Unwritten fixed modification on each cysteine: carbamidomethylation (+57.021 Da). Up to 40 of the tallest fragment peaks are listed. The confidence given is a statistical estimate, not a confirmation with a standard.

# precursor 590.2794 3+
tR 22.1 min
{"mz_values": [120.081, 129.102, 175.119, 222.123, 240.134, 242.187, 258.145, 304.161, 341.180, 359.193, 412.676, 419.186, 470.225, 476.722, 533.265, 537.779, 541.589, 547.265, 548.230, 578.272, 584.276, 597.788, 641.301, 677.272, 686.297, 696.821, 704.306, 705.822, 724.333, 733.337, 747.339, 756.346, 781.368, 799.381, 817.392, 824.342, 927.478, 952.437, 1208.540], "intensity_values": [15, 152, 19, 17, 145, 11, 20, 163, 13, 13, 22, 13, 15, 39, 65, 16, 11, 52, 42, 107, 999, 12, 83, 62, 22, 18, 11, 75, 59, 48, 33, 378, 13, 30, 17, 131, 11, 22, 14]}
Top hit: EKTESELKFEEDER 99%
Mods: none; Formula: C74H117N19O31; Monoisotopic mass: 1767.8163 Da; Mass error: +0.0 ppm; Explained intensity: 89%; Bonds covered: 13 of 13; Order taken from the database: none
Ions assigned:
m/z 175.119: y1
m/z 304.161: y2
m/z 419.186: y3
m/z 548.230: y4
m/z 677.272: y5
m/z 824.342: y6
m/z 412.676: y6^2+
m/z 952.437: y7
m/z 476.722: y7^2+
m/z 533.265: y8^2+
m/z 597.788: y9^2+
m/z 641.301: y10^2+
m/z 705.822: y11^2+
m/z 756.346: y12^2+
m/z 547.265: y13^3+
m/z 258.145: b2
m/z 359.193: b3
m/z 704.306: b6
m/z 817.392: b7
m/z 733.337: b12^2+
m/z 696.821: y11-H2O^2+
m/z 747.339: y12-H2O^2+
m/z 240.134: b2-H2O
m/z 341.180: b3-H2O
m/z 470.225: b4-H2O
m/z 686.297: b6-H2O
m/z 799.381: b7-H2O
m/z 927.478: b8-H2O
m/z 537.779: b9-H2O^2+
m/z 724.333: b12-H2O^2+
m/z 584.276: prec-H2O^3+
m/z 242.187: internal LK
m/z 120.081: imm(F)

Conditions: Tandem mass spectra were obtained by HCD. These are synthetic peptides, not a digest.